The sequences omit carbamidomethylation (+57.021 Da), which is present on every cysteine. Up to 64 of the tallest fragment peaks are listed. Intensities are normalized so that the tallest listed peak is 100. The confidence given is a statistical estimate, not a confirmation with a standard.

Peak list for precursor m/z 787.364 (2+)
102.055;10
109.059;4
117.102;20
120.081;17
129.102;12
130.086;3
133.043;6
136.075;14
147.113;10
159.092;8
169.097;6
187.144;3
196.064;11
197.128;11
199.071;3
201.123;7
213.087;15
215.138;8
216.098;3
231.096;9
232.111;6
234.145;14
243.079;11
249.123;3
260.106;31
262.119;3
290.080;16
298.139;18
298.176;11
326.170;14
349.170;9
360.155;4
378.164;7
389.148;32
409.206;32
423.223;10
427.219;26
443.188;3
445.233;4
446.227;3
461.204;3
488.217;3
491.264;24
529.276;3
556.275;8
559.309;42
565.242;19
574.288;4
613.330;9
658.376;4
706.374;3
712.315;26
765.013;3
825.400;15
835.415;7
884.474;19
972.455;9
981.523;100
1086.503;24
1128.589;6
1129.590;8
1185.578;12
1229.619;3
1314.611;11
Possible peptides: {"VCEVNFIFSEDSK": "near certain, 99%"}
Mods: only the fixed ones; Calculated mass: 1572.7130 Da; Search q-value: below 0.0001; Protein: Leucine-rich repeat and WD repeat-containing protein 1 (LRWD1, Q8BUI3)
Peak identities: imm E = 102.06, imm F = 120.08, y1-H2O = 129.10, y1-NH3 = 130.09, imm C(cam) = 133.04, y1 = 147.11, a2 = 232.11, y2 = 234.15, b2 = 260.11, y3 = 349.17, b3 = 389.15, b4 = 488.22, y5 = 565.24, y6 = 712.32, y7 = 825.40, y8 = 972.46, y9 = 1086.50, y10 = 1185.58, y11 = 1314.61

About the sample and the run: organism=Mus musculus. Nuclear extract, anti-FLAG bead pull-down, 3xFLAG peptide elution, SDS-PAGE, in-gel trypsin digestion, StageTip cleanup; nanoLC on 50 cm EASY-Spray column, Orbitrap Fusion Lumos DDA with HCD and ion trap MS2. Experimental condition: strain: E14 embryonic stem cells; material: nuclear extract; genotype: endogenous N-terminal FLAG-HA-tagged Kat6b; treatment: FLAG affinity purification, bait KAT6B; extract: anti-FLAG pull-down eluate, in-gel trypsin digest. The peptides result from digestion with trypsin. For these measurements the instrument was Orbitrap Fusion Lumos and fragmentation was done by HCD.